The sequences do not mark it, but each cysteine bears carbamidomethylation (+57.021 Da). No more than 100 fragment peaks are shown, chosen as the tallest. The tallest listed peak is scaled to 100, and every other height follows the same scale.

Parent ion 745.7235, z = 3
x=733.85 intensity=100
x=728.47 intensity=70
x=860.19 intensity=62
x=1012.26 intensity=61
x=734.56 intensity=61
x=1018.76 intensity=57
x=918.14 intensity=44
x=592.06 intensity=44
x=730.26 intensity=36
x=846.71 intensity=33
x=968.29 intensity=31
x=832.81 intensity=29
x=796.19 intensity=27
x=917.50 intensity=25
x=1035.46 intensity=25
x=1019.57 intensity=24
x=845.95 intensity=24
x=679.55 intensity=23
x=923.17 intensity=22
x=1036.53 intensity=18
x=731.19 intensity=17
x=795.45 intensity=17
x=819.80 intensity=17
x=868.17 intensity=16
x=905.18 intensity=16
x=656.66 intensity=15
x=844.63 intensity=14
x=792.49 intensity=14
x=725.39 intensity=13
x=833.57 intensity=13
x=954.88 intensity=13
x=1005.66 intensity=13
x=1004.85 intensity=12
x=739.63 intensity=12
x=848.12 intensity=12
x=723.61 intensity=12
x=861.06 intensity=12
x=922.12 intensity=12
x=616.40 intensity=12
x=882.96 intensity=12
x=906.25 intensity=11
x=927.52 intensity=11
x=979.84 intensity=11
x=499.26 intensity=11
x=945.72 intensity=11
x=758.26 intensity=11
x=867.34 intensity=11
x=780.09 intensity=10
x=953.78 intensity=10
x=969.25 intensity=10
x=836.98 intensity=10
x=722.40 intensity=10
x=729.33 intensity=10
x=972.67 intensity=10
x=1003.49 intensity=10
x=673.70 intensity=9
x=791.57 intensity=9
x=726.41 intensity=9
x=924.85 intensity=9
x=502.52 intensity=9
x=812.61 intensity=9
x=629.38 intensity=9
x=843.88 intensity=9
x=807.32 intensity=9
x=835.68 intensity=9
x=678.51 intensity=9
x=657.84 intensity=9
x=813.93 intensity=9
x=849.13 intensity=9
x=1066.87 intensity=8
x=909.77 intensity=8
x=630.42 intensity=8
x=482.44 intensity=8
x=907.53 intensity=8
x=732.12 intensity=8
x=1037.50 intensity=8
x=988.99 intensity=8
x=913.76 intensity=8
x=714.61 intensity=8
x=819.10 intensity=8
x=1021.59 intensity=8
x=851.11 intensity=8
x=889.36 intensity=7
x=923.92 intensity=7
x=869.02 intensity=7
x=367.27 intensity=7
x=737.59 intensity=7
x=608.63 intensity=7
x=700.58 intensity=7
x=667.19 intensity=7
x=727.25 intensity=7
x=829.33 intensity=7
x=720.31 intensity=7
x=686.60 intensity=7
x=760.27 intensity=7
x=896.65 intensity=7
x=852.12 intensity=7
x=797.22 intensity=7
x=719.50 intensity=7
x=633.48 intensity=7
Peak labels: y4 at 502.52, y7 at 844.63, y8 at 972.67, y10^2+ at 592.06, y11^2+ at 656.66, y12^2+ at 730.26, y13^2+ at 795.45, y14^2+ at 860.19, y15^2+ at 917.50, y16^2+ at 968.29, y17^2+ at 1018.76, b15^2+ at 867.34, b5-H2O at 499.26
Candidate sequences:
* QATTDEMFEPLKQTIELLK 98%
Formula: C99H163N23O33S
Intensity explained: 21%
Order not fixed by the main ion series: Q1-A2, P10-L11, Q13-I15, E16-K19

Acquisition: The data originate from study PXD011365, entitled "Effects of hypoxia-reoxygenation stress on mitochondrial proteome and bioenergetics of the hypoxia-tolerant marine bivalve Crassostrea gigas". Biological source: Magallana gigas. Peptides were produced with trypsin as the protease. Expect fragment mass errors of up to 0.5 m/z.